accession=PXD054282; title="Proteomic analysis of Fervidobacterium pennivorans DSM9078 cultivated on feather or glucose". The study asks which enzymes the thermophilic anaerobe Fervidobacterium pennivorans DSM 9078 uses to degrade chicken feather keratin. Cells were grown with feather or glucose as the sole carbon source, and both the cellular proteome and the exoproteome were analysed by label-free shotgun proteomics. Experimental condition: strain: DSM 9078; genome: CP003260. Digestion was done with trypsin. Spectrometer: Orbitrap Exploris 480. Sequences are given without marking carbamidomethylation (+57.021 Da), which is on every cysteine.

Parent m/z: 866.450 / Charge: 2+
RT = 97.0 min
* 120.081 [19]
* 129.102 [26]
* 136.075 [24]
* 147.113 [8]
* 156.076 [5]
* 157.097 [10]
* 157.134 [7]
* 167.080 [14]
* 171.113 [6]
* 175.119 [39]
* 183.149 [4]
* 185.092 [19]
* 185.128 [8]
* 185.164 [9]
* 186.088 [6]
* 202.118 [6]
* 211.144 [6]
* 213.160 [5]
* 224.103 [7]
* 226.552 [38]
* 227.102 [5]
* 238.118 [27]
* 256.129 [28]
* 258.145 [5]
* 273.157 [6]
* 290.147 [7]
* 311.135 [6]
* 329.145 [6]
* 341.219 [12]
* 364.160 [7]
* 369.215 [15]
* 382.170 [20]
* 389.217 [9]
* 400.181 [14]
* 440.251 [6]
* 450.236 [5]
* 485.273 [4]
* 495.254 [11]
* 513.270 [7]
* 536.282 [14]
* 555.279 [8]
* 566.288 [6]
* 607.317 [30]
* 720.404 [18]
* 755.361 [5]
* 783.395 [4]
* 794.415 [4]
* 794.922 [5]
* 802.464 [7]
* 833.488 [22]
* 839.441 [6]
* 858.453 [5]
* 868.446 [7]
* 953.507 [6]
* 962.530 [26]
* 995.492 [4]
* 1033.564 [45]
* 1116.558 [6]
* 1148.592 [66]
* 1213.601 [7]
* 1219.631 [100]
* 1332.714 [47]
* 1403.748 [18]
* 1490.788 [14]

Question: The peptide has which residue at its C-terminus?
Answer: Arginine (R)

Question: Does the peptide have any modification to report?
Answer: None.

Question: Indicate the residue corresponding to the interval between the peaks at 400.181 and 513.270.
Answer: That is a gap of 113.089, so it matches leucine or isoleucine (L/I) (residue mass 113.084).

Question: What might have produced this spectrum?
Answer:
  GSPSALADAELIAFVDR [0.99]

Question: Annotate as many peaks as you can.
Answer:
120.081,immonium F
157.097,SP-CO internal
157.134,AL-CO internal
167.080,SP-H2O internal
175.119,y1
185.092,SP internal
185.128,AL internal
224.103,b3-H2O
238.118,PSA-H2O internal
256.129,PSA internal
290.147,y2
311.135,b4-H2O
329.145,b4
369.215,PSAL internal
382.170,b5-H2O
389.217,y3
400.181,b5
440.251,PSALA internal
485.273,a6
495.254,b6-H2O
513.270,b6
536.282,y4
555.279,PSALAD internal
566.288,b7-H2O
607.317,y5
720.404,y6
794.415,y15++
794.922,y15++ 13C
833.488,y7
962.530,y8
1033.564,y9
1148.592,y10
1219.631,y11
1332.714,y12
1403.748,y13
1490.788,y14

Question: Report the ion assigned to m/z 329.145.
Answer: m/z 329.145 is due to b4, that is, the first 4 residues (GSPS), charge 1+.

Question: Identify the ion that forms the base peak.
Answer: m/z 1219.631 is labelled y11, which refers to the last 11 residues (ADAELIAFVDR), charge 1+.